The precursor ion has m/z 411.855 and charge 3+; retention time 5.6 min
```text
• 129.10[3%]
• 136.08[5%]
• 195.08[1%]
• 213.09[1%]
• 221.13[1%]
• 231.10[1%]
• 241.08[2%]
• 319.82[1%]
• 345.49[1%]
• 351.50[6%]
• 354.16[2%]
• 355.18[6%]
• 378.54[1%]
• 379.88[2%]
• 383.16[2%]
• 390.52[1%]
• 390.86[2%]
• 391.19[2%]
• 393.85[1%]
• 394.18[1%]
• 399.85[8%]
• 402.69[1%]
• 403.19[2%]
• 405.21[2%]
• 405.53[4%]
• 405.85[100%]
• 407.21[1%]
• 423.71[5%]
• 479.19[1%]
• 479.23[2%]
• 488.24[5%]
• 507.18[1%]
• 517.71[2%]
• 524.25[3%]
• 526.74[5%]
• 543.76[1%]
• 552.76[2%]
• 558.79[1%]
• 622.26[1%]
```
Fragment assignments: 524.25 is y4+; 355.18 is y6++; 423.71 is y7++; 488.24 is y8++; 552.76 is y9++; 526.74 is b9++; 479.23 is y8-H2O++; 543.76 is y9-H2O++; 241.08 is b2-H2O+; 507.18 is b4-H2O+; 231.10 is a2+; 405.85 is precursor-H2O+++; 136.08 is imm Y
Ranking:
1. EEEHGKGREY (secure, 99%)
Modified residues: none; Molecular formula: C51H76N16O20; Theoretical neutral mass: 1232.5422 Da; Intensity explained: 73%; Cleavages seen: 6 of 9; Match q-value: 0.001; Organism: Homo sapiens; Residues the ladder does not order: G5-K6, G7-E9

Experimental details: Organism: Homo sapiens. The sample: strain: A375; material: melanoma cells; genotype: wild type; extract: MHC class I immunopeptides (mild acid elution); method: Orbitrap Astral, data dependent acquisition. No protease digestion was performed before the peptides were measured. Ions fragmented via HCD.